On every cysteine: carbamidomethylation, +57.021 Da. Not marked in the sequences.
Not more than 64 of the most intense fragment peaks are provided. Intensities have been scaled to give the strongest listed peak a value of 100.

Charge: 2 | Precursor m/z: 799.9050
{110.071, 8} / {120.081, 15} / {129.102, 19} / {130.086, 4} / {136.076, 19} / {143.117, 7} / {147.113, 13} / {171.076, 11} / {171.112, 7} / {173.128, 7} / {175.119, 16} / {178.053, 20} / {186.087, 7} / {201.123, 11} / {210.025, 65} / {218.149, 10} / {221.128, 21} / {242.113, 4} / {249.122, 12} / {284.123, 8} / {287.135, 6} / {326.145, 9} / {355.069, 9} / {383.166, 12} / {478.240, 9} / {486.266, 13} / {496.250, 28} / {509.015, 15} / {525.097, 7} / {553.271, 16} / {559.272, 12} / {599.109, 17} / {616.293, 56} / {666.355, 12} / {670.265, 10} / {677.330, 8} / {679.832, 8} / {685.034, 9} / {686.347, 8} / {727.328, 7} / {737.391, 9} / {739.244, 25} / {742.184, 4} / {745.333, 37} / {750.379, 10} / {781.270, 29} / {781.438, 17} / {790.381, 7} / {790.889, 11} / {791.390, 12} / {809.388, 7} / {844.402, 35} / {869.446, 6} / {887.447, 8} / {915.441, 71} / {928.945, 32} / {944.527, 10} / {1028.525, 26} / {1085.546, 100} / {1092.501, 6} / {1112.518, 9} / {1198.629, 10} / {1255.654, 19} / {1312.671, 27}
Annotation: {"147.113": "y1", "218.149": "y2", "559.272": "y5", "616.293": "y6", "745.333": "y7", "844.402": "y8", "915.441": "y9", "1028.525": "y10", "1085.546": "y11", "1198.629": "y12", "1255.654": "y13", "1312.671": "y14", "186.087": "b3", "287.135": "b4", "129.102": "y1-H2O", "130.086": "y1-NH3", "201.123": "y2-NH3", "727.328": "y7-H2O", "326.145": "b5-H2O", "383.166": "b6-H2O", "496.250": "b7-H2O", "553.271": "b8-H2O", "666.355": "b9-H2O", "737.391": "b10-H2O", "791.390": "parent-NH3 2+", "143.117": "int GL-CO", "171.112": "int GL", "284.123": "int EGP"}
Peptide: GAGTGGLGLAVEGPS(fo)EAK
Est. probability: 85%
Molecular formula: C67H111N19O26; Error: +0.4 ppm; Explained intensity: 54%; Bond coverage: 13 of 17; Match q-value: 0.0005; From protein: Filamin-A (FLNA, P21333); Location: 1382-1399; Species: Homo sapiens; Order not shown by the fragments: G1-G3, P14-E16

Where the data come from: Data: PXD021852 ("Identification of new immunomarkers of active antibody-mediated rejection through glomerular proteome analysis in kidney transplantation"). Biological source: Homo sapiens. Sample details: material: laser-microdissected glomeruli from FFPE kidney allograft biopsy. Peptides were generated by digestion with trypsin. Acquired on Orbitrap Fusion Lumos.